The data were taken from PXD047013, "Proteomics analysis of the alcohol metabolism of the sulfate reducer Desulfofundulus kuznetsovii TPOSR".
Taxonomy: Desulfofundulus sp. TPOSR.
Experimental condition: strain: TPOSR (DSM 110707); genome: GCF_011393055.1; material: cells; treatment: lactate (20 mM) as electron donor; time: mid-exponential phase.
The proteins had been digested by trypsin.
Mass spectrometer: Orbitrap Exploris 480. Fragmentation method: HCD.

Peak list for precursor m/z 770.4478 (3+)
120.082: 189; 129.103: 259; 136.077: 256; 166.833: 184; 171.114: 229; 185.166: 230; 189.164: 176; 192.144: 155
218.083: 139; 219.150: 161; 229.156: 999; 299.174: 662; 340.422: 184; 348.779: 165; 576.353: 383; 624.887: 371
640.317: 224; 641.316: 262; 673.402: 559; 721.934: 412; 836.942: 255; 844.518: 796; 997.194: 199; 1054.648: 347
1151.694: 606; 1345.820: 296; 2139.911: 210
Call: GIQVQPFPPPPPPIPAVFLAAR
Match confidence: probable
Modified residues: none | Chemical formula: C113H173N27O25 | Mass error: +5.2 ppm | Share of listed intensity explained: 54% | Protein: ATPase/GTPase, AAA15 family (SAMN02745219_01149, A0A1M6E8P8)
Fragment ions: 120.08 is immonium F, 171.11 is b2, 299.17 is b3, 576.35 is y11 2+, 624.89 is y12 2+, 673.40 is y13 2+, 721.93 is y14 2+, 844.52 is y8, 1054.65 is y10, 1151.69 is y11, 1345.82 is y13